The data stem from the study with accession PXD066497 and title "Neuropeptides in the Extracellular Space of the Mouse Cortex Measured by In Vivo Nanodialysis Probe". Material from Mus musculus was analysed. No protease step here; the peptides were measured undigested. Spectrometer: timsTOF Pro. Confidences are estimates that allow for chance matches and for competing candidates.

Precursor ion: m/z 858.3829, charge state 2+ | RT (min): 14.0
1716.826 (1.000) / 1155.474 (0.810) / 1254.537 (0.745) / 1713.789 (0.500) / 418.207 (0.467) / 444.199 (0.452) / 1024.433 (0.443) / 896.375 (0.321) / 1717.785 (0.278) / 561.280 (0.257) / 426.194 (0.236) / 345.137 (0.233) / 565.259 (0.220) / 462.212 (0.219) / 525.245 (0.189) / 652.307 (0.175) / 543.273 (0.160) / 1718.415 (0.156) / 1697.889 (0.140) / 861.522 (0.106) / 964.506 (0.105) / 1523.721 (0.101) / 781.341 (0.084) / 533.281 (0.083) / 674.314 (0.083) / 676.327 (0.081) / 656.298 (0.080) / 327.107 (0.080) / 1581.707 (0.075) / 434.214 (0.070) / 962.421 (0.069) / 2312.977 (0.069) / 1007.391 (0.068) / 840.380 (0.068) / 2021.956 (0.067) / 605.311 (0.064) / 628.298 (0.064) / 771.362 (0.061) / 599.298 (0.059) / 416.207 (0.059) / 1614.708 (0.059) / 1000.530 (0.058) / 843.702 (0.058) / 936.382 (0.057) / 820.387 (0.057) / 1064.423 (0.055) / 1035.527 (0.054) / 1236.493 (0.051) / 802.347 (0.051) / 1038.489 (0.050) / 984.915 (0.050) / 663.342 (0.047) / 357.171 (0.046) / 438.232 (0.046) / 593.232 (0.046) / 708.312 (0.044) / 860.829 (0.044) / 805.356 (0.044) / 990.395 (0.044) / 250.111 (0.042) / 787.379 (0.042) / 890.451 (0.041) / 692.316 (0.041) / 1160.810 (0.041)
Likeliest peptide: SSSTVVMQDESFPACK
How sure: 99%
Mods: none | Elemental formula: C71H114N18O27S2 | Monoisotopic mass: 1714.7542 Da | Error: -1.7 ppm | Bonds covered: 8 of 15 | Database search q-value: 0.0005 | Precursor neutral mass: 1714.751 Da
Peak assignments: 345.137 = b4-H2O; 418.207 = y4; 444.199 = b5-H2O; 462.212 = b5; 543.273 = b6-H2O; 561.280 = b6; 652.307 = y6; 674.314 = b7-H2O; 692.316 = b7; 771.362 = y14++; 781.341 = y7; 820.387 = b8; 896.375 = y8; 1007.391 = y9-NH3; 1024.433 = y9; 1155.474 = y10; 1254.537 = y11